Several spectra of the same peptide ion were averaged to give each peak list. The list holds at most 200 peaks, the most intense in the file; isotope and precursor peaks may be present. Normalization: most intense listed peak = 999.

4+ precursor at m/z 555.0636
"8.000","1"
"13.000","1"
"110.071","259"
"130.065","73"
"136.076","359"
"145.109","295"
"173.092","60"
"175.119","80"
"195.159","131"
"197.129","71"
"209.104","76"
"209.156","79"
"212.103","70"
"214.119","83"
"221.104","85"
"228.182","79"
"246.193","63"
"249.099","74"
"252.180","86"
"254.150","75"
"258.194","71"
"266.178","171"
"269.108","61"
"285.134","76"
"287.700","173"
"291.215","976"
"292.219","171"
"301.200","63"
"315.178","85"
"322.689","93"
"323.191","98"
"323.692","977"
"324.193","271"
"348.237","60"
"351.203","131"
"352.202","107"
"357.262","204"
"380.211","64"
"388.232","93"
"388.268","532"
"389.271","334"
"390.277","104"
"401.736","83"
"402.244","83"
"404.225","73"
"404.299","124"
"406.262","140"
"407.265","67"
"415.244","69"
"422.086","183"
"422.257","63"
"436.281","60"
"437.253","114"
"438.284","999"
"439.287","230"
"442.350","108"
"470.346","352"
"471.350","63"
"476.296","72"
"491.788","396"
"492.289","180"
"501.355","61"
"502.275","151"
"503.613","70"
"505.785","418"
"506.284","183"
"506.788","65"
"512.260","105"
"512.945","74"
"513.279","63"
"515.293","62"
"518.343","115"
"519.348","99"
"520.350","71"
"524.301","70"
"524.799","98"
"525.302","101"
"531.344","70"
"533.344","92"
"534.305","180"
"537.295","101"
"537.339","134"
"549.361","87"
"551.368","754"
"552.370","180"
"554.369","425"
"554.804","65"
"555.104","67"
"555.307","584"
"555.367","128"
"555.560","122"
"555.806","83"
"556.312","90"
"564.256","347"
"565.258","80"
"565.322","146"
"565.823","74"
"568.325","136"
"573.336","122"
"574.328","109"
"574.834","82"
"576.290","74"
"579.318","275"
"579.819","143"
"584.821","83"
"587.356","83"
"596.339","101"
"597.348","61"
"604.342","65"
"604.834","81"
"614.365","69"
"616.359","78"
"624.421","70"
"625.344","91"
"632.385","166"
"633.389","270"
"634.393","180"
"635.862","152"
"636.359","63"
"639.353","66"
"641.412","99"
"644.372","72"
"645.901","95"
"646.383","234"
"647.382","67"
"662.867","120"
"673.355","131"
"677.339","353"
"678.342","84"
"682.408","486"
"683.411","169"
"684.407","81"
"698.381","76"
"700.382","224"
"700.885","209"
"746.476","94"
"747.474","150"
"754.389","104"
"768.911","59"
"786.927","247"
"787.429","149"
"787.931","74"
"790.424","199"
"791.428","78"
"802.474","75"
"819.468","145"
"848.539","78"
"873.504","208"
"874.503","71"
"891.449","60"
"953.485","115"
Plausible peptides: {"[iTRAQ4plex]-K[iTRAQ4plex]NNGVAHFLEHMIFK[iTRAQ4plex]": 0.99}
Mods: an iTRAQ 4-plex tag on the N-terminus, an iTRAQ 4-plex tag on K1 and an iTRAQ 4-plex tag on K15; Theoretical neutral mass: 2216.2254 Da; Intensity explained: 24%; Cleavages seen: 9 of 14; Residues the ladder does not order: G4-H7, F8-E10
Fragment matches: 291.215: y1, 438.284: y2, 551.368: y3, 682.408: y4, 819.468: y5, 604.834: y8(2+), 786.927: y12(2+), 209.156: b1(2+), 531.344: b2, 266.178: b2(2+), 110.071: imm(H), 145.109: intact tag, 292.219: y1+i, 439.287: y2+i, 552.370: y3+i, 683.411: y4+i, 684.407: y4+2i, 787.429: y12(2+)+i, 787.931: y12(2+)+2i

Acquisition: Origin (species): Plasmodium falciparum. The spectra were recorded with HCD fragmentation.